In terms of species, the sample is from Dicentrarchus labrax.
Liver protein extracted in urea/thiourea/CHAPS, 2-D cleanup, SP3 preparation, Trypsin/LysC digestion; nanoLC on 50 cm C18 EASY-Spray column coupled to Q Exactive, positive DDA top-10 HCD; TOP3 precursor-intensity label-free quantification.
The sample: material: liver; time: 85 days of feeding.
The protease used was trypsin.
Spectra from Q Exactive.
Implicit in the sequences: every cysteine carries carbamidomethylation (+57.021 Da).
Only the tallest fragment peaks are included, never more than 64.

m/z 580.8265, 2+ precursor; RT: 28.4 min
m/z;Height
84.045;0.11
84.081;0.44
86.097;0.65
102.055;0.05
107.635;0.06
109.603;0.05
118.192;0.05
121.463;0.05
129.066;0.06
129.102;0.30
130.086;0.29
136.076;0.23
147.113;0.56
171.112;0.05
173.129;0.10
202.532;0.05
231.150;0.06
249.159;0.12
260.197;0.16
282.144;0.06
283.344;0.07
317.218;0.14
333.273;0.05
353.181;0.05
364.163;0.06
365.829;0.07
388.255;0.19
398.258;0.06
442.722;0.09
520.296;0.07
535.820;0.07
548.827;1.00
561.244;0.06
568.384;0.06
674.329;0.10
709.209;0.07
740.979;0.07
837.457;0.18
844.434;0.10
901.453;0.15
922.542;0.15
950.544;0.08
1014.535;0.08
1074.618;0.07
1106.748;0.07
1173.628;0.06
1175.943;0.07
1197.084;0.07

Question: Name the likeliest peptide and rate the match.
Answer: M[+15.9949]REQLVAGLK, probability 0.99

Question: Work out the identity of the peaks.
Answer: {"84.045": "immonium E-H2O", "84.081": "immonium K-NH3", "86.097": "immonium L/I", "102.055": "immonium E", "129.102": "y1-H2O+", "130.086": "y1-NH3+", "147.113": "y1+", "260.197": "y2+", "317.218": "y3+", "388.255": "y4+", "442.722": "b8-NH3++", "548.827": "precursor-CH4SO++", "561.244": "b4+", "674.329": "b5+", "837.457": "b8-CH4SO+", "844.434": "b7+", "901.453": "b8+", "950.544": "b9-CH4SO+", "1014.535": "b9+"}

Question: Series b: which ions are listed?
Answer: b4, b5, b7, b8 and b9.

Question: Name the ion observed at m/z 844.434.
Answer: The peak at m/z 844.434 belongs to b7+, i.e. the first 7 residues (MREQLVA), charge 1+.